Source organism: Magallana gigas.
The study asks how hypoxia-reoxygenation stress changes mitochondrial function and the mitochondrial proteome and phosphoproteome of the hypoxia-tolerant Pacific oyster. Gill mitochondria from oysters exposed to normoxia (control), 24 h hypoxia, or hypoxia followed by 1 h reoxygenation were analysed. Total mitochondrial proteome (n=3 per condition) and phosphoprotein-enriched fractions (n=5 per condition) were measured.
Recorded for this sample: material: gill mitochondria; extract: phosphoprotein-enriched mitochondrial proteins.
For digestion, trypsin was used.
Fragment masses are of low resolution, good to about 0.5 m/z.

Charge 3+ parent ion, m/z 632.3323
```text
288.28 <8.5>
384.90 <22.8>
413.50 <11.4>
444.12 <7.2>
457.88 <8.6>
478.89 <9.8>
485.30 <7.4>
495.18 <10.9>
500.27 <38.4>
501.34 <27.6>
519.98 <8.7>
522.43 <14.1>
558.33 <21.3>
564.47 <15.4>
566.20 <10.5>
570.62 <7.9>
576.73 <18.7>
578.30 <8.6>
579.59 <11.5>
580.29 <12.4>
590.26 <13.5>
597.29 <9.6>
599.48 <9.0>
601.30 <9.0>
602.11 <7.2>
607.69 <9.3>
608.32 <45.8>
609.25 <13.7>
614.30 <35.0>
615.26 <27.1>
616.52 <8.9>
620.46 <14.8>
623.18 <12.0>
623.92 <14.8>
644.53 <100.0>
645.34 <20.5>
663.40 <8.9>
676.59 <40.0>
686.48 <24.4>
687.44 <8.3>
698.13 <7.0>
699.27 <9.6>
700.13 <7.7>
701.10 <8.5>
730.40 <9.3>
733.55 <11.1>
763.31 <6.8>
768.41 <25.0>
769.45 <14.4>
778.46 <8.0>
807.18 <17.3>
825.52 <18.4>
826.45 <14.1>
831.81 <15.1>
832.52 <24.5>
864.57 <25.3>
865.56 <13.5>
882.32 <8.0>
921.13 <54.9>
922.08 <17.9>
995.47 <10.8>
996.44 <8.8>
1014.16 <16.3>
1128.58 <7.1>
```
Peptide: TMYVIPFSMGPIGGPLSK [0.99]
Modifications: none
Molecular formula: C88H139N19O23S2
Mass error: +1.0 ppm
Cleavages seen: 8 of 17
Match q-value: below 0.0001
Neutral mass: 1893.975 Da
Annotation: 384.90 (y8++) | 413.50 (y9++) | 478.89 (y10++) | 495.18 (b4) | 501.34 (y5) | 522.43 (y11++) | 558.33 (y6) | 564.47 (b10++) | 580.29 (a5) | 590.26 (b5-H2O) | 608.32 (b5) | 609.25 (b5 isotope) | 644.53 (y13++) | 698.13 (b13++) | 701.10 (y14++) | 768.41 (y8) | 769.45 (y8 isotope) | 825.52 (y9)